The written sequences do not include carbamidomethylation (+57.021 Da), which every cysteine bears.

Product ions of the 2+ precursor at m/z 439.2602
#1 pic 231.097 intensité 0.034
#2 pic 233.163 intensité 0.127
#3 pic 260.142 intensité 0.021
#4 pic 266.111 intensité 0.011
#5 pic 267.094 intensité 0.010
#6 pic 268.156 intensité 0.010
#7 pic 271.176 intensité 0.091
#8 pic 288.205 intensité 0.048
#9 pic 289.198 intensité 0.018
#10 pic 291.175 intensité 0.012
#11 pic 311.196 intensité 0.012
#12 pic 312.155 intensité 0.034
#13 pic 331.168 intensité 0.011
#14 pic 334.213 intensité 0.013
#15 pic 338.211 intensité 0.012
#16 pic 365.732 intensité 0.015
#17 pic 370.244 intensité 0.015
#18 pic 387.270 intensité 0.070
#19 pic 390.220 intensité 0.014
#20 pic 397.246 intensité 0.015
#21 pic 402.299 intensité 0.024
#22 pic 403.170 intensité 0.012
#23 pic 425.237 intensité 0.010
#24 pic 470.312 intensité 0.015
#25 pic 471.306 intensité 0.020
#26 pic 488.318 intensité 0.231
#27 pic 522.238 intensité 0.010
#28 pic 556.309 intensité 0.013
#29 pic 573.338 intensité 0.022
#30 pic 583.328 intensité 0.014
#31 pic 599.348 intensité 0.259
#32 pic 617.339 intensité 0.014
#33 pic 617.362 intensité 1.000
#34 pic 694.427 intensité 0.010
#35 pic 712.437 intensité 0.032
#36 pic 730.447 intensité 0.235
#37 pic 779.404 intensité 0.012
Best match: FIETVLR
How sure: confident
Other possibilities: none close
Monoisotopic mass: 876.5069 Da | Explained intensity: 86% | Bond coverage: 5 of 6 | From protein: UDP-N-acetylglucosamine 4,6-dehydratase (CCNA_00233, A0A0H3C4S3) | Species: Caulobacter vibrioides | Neutral mass: 876.506 Da
Peak annotations:
#1 pic 231.097 intensité 0.034 ET internal
#2 pic 233.163 intensité 0.127 a2
#3 pic 260.142 intensité 0.021 ?
#4 pic 266.111 intensité 0.011 ?
#5 pic 267.094 intensité 0.010 ?
#6 pic 268.156 intensité 0.010 ?
#7 pic 271.176 intensité 0.091 y2-NH3
#8 pic 288.205 intensité 0.048 y2
#9 pic 289.198 intensité 0.018 ?
#10 pic 291.175 intensité 0.012 ?
#11 pic 311.196 intensité 0.012 ?
#12 pic 312.155 intensité 0.034 ?
#13 pic 331.168 intensité 0.011 ?
#14 pic 334.213 intensité 0.013 ?
#15 pic 338.211 intensité 0.012 ?
#16 pic 365.732 intensité 0.015 y6²⁺
#17 pic 370.244 intensité 0.015 y3-NH3
#18 pic 387.270 intensité 0.070 y3
#19 pic 390.220 intensité 0.014 ?
#20 pic 397.246 intensité 0.015 ?
#21 pic 402.299 intensité 0.024 ?
#22 pic 403.170 intensité 0.012 ?
#23 pic 425.237 intensité 0.010 ?
#24 pic 470.312 intensité 0.015 y4-H2O
#25 pic 471.306 intensité 0.020 ?
#26 pic 488.318 intensité 0.231 y4
#27 pic 522.238 intensité 0.010 ?
#28 pic 556.309 intensité 0.013 ?
#29 pic 573.338 intensité 0.022 ?
#30 pic 583.328 intensité 0.014 ?
#31 pic 599.348 intensité 0.259 y5-H2O
#32 pic 617.339 intensité 0.014 ?
#33 pic 617.362 intensité 1.000 y5
#34 pic 694.427 intensité 0.010 ?
#35 pic 712.437 intensité 0.032 y6-H2O
#36 pic 730.447 intensité 0.235 y6
#37 pic 779.404 intensité 0.012 ?

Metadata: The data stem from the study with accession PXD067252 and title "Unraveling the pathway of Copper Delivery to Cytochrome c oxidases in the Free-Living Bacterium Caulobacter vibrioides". Sample from Caulobacter vibrioides NA1000. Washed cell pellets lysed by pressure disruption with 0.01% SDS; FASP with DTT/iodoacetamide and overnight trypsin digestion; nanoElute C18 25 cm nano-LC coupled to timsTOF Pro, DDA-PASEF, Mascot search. Recorded for this sample: strain: NA1000; material: whole cells. Protein digestion was performed with trypsin. Instrument of acquisition: timsTOF Pro.